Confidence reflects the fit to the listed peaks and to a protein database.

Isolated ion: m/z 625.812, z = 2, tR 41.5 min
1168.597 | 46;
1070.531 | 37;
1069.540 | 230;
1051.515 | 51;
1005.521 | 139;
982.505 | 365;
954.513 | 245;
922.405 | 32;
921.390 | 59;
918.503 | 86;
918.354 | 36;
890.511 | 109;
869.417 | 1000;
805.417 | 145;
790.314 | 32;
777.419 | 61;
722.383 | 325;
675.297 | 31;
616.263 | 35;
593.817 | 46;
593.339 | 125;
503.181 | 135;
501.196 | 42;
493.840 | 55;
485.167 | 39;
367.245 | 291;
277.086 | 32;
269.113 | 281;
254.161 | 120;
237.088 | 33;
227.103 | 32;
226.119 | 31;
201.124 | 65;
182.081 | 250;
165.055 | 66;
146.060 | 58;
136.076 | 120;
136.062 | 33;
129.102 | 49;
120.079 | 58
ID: RPLPEEM[Oxidation]LSY
Confidence in the match: firm
Intensity explained: 78%
Cleavages seen: 7 of 9
From protein: Exosome complex component 10 (EXOSC10, Q01780)
Residues: 427-436
Species: Homo sapiens
Measured neutral mass: 1249.609 Da
Stretches of unproven order: R1-P2, P4-E5
Peak labels:
136.08 → immonium Y
182.08 → y1
201.12 → int(LS)
227.10 → int(PE)
254.16 → b2
269.11 → y2
277.09 → int(EM[Oxidation])
367.25 → b3
503.18 → int(PEEM[Oxidation])
593.34 → b5
616.26 → int(PEEM[Oxidation]L)
722.38 → b6
805.42 → b7-CH4SO
869.42 → b7
918.50 → b8-CH4SO
954.51 → a8
982.51 → b8
1051.52 → b9-H2O
1069.54 → b9

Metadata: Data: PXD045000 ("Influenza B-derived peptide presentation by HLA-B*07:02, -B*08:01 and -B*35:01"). Sample: Homo sapiens. Sample details: strain: C1R.B*35:01; material: B-lymphoblastoid cells; genotype: transfected with HLA-B*35:01; treatment: uninfected; extract: HLA class I peptides immunopurified with W6/32 antibody; fraction: pool 3. Digestion protocol: none (no protease). MS/MS acquired on Q Exactive.